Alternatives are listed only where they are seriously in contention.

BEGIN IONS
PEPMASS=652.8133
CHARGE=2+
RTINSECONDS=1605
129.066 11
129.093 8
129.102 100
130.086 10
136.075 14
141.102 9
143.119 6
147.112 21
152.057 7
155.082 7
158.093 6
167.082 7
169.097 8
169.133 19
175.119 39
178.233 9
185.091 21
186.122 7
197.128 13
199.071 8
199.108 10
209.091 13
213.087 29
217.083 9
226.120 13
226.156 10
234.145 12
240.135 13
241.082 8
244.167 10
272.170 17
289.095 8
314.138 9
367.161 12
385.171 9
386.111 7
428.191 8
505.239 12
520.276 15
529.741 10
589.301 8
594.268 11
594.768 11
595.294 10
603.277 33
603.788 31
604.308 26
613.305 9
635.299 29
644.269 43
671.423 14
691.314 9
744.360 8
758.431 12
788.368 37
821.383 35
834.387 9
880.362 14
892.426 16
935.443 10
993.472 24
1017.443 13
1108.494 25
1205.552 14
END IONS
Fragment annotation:
- y1, 147.11
- y2, 234.15
- y5, 520.28
- y6, 635.30
- y7, 821.38
- y8, 892.43
- y9, 993.47
- y10, 1108.49
- y11, 1205.55
- y11²⁺, 603.28
- b2, 197.13
- y1-H2O, 129.10
- y1-NH3, 130.09
- y11-H2O²⁺, 594.27
- y11-NH3²⁺, 594.77
- a2, 169.13
- int(PDT), 314.14
- int(PDTA), 385.17
Top hit: VPDTAWDGTQSK
Reliability: confident
PTMs: none
Theoretical neutral mass: 1303.6044 Da
Mass error: +5.8 ppm
Explained intensity: 40%
Backbone bonds with an ion: 9 of 11
Source protein: Spectrin beta chain (Sptbn2, Q68FG2)
Organism: Mus musculus
Observed mass: 1303.612 Da
Residues whose order the peaks leave open: G8-Q10
Further peaks fit a co-eluting peptide: QC[Carbamidomethyl]DNPWNTDR (2+), giving y1 175.12, b2 289.10, y4 505.24, y5 691.31, y6 788.37, y8 1017.44

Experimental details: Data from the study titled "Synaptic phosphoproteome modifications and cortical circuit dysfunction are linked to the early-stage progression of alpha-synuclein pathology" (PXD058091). The biological material was derived from Mus musculus. Experimental condition: strain: C57; material: sensorimotor cortex homogenate; treatment: alpha-synuclein preformed fibrils; time: 3 months post-injection; extract: phosphopeptide enrichment (PolyMAC). The peptides come from proteins digested with trypsin. Tandem mass spectra were obtained on Orbitrap Fusion Lumos by means of HCD fragmentation.